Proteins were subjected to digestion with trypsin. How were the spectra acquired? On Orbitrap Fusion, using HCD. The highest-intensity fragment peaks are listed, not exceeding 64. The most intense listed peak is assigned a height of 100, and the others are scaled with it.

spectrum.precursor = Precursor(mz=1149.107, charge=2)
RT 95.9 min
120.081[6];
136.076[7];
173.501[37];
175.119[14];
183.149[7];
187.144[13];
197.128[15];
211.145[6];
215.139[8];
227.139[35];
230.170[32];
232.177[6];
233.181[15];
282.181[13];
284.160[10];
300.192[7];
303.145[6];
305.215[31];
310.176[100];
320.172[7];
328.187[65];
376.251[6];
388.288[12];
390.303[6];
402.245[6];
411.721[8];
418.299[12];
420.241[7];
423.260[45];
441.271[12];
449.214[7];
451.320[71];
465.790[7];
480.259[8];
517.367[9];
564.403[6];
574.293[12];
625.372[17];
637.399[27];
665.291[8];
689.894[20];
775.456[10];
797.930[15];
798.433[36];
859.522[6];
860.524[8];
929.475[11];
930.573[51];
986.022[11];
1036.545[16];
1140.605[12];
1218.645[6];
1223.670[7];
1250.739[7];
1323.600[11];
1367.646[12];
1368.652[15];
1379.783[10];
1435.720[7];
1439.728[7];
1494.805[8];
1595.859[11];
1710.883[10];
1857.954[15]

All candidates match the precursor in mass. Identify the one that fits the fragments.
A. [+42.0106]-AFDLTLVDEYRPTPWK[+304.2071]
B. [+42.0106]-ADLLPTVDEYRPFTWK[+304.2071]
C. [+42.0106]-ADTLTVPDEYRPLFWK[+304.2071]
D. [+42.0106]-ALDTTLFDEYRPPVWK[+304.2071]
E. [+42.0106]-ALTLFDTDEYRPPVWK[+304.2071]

Option E: [+42.0106]-ALTLFDTDEYRPPVWK[+304.2071].

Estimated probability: 99%
Labelled peaks: {"imm. F": 120.08, "imm. Y": 136.08, "internal LT-CO": 187.14, "internal PV": 197.13, "internal LT": 215.14, "b2": 227.14, "a3": 300.19, "cleaved tag": 305.22, "b3-H2O": 310.18, "internal YR": 320.17, "b3": 328.19, "b4-H2O": 423.26, "b4": 441.27, "internal EYR": 449.21, "y1": 451.32, "internal PPVW": 480.26, "y2": 637.40, "y8²⁺": 689.89, "y10²⁺": 797.93, "y5": 930.57, "p-NH3²⁺": 1140.61, "b11": 1367.65, "b11+i": 1368.65}